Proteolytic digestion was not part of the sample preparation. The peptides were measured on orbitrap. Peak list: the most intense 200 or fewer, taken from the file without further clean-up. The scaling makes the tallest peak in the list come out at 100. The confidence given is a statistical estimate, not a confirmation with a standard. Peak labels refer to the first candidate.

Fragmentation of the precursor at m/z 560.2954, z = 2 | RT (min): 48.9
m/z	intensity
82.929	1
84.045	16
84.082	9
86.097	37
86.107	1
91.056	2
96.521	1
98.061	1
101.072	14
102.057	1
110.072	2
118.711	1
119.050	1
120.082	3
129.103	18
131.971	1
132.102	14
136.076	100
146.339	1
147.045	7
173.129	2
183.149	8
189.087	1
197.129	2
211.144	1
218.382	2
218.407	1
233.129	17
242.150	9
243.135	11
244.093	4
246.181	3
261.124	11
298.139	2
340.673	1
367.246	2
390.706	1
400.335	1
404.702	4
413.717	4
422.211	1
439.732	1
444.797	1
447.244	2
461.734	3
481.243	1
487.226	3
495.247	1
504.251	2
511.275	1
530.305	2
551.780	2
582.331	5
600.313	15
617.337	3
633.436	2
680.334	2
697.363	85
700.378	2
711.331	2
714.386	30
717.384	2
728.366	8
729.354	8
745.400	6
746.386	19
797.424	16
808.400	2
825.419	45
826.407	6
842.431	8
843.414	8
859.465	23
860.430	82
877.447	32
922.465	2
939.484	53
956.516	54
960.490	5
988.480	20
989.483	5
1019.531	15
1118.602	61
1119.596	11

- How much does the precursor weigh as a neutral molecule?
  A neutral mass of 1118.576 Da follows from (m/z − 1.00728) × 2.

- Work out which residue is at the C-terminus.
  L/I (leucine or isoleucine).

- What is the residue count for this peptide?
  Residue count: 9.

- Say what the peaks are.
  y1 +L	132.102
y6	746.386
y7 +I	859.465
y8 +P	956.516
b2 +YP	261.124
b4 +IR	530.305
b6 +TN	745.400
b7 +D	860.430
b8 +Q	988.480
y2-H2O	242.150
y2-NH3	243.135
y6-NH3	729.354
y8-NH3	939.484
b6-NH3	728.366
b7-H2O	842.431
b7-NH3	843.414
b7-NH3²⁺	422.211
a2	233.129
a8	960.490
prec-NH3²⁺	551.780
PI-CO internal	183.149
PI internal	211.144
DQ internal	244.093
PIR internal	367.246
RTND internal	487.226
PIRTND internal	697.363
immonium Q-NH3	84.045
immonium L/I	86.097
immonium Q	101.072
immonium Y	136.076
b8 M+1	989.483

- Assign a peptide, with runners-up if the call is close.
  YPIRTNDQL [0.99]